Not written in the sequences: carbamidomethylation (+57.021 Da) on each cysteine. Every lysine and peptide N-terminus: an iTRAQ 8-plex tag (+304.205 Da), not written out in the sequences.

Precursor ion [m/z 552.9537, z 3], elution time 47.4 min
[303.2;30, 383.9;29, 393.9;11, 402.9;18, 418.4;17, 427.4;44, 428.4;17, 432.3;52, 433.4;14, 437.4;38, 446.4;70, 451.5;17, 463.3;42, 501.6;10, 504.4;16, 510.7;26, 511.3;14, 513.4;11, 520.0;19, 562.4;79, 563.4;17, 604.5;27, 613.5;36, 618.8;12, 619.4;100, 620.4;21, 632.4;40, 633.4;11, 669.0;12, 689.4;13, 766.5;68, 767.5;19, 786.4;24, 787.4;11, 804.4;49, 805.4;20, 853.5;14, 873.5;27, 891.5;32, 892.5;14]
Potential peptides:
  SAVGFSN[Deamidated]GSLEQR (confidence 99%)
Modified residues: deamidation on N7
Formula: C63[13C]7H113N20[15N]O25
Cleavages seen: 9 of 12
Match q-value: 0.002
Marked peaks:
- 619.4: b4
- 562.4: b3
- 446.4: y8++
- 766.5: b5
- 432.3: y3
- 804.4: y7
- 427.4: b6++
- 463.3: b2
- 632.4: y5
- 613.5: b10++
- 891.5: y8
- 303.2: y2
- 604.5: b10-H2O++
- 786.4: y7-H2O
- 620.4: b4 isotope
- 805.4: y7 isotope
- 520.0: y9++
- 767.5: b5 isotope
- 402.9: y7++
- 418.4: b6-H2O++
- 563.4: b3 isotope
- 504.4: b8-H2O++
- 853.5: b6
- 433.4: y3 isotope
- 892.5: y8 isotope
- 689.4: y6
- 669.0: b11-H2O++
- 513.4: b8++
- 393.9: y7-H2O++
- 787.4: y7-H2O isotope

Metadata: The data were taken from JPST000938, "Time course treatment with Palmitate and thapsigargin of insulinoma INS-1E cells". Source species: Rattus rattus. Recorded for this sample: material: INS-1E insulinoma cells; strain: INS-1E. Proteins were subjected to digestion with trypsin. Measured on LTQ Orbitrap Velos (CID). Fragments were measured at unit resolution, so match them within 0.5 m/z.